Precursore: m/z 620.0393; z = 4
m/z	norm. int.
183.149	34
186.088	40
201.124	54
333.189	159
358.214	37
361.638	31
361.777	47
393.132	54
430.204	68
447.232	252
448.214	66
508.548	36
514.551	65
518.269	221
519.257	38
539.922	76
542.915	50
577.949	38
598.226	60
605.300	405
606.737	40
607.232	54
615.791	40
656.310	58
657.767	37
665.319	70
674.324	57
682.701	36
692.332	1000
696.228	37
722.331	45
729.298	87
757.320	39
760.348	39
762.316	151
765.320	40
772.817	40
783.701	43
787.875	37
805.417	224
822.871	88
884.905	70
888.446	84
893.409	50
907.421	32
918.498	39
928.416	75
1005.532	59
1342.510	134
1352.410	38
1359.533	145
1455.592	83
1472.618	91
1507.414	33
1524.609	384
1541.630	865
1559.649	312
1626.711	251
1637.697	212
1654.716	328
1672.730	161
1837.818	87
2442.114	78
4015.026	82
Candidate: QANGNFDIANEFISILSSANGTR, carrying a calcium ion in place of two protons (+37.947 Da) at an undetermined site [possible]
Neutral mass: 2476.128 Da
Fragment annotation:
internal-AN 186.088
internal-IS 201.124
y3 333.189
y4-NH3 430.204
y4 447.232
y5 518.269
y6 605.300
y7-H2O 674.324
y7 692.332
y8 805.417
y9 918.498
y10 1005.532
b12-NH3 1342.510
b12 1359.533
b13-NH3 1455.592
b13 1472.618
b14-H2O 1541.630
b14 1559.649
b15-H2O 1654.716
b15 1672.730

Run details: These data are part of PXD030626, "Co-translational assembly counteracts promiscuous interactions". Sample: Saccharomyces cerevisiae. Proteins were cut into peptides with trypsin. Instrument for these spectra: Orbitrap Fusion Lumos. Fragment peaks have been charge-reduced to 1+ wherever their charge could be determined.